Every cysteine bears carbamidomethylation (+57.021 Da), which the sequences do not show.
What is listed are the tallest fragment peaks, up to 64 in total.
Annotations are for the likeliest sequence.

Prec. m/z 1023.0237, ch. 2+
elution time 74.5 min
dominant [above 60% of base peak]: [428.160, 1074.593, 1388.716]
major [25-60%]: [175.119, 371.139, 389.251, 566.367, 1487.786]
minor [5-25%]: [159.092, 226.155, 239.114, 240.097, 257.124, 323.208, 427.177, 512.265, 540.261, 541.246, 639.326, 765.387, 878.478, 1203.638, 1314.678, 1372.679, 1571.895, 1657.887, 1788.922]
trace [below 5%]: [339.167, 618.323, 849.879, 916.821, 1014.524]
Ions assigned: {"y(1)": 175.119, "y(3)": 389.251, "y(5)": 618.323, "y(6)": 765.387, "y(7)": 878.478, "y(9)": 1074.593, "y(10)": 1203.638, "y(12)": 1388.716, "y(13)": 1487.786, "y(15)": 1657.887, "y(16)": 1788.922, "b(2)": 257.124, "y(11)-NH3": 1314.678, "b(2)-H2O": 239.114, "b(2)-NH3": 240.097, "b(3)-NH3": 371.139, "b(4)-H2O": 427.177, "b(4)-NH3": 428.160, "b(5)-H2O": 540.261, "b(5)-NH3": 541.246, "b(6)-H2O": 639.326, "precursor-NH3^2": 1014.524}
Putative peptide: QQMGLVGQEPVLFNDTIR, secure
Precursor mass error: -4.1 ppm | Cleavages seen: 11 of 17 | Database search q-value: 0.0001 | Measured neutral mass: 2044.033 Da | Order not fixed by the main ion series: G4-L5, G7-Q8, P10-V11, N14-D15, T16-I17

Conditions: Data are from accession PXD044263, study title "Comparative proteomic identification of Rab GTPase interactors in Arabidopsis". The sample analysed here came from Arabidopsis thaliana. Experimental condition: strain: Col-0; material: roots; treatment: naphthyl acetic acid; dose: 5 µM; time: 3 days after treatment (17 days growth); medium: 0.3x Murashige and Skoog, 1% sucrose, liquid; extract: anti-GFP co-immunoprecipitation of crosslinked microsomes. Enzymatic digestion was performed using trypsin. Acquisition was done on Q Exactive.